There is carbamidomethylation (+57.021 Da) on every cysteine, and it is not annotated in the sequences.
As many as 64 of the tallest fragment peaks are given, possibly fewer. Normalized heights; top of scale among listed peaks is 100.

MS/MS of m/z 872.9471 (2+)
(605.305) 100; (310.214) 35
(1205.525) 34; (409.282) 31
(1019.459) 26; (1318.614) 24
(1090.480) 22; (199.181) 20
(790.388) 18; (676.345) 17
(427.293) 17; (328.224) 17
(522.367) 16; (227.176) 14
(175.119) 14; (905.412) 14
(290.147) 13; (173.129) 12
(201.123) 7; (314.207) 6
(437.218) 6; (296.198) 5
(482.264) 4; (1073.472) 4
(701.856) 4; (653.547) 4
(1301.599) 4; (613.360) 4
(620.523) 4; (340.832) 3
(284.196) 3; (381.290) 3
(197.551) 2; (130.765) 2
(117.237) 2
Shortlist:
* LITVLDANDNAPAFDR: 0.99
PTMs: none; Molecular formula: C76H121N21O26; Calculated monoisotopic mass: 1743.8792 Da; Explained intensity: 88%; Bond coverage: 12 of 15; Taxon: Homo sapiens; Order not shown by the fragments: D6-A7, P12-A13
What each peak is:
- 173.129: TV-28 internal
- 175.119: y1
- 199.181: a2
- 201.123: TV internal
- 227.176: b2
- 290.147: y2
- 296.198: ITV-18 internal
- 310.214: b3-18
- 314.207: ITV internal
- 328.224: b3
- 409.282: b4-18
- 427.293: b4
- 437.218: y3
- 522.367: b5-18
- 605.305: y5
- 676.345: y6
- 790.388: y7
- 905.412: y8
- 1019.459: y9
- 1073.472: y10-17
- 1205.525: y11
- 1318.614: y12

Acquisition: The sample is from Homo sapiens. MS/MS fragmentation: HCD.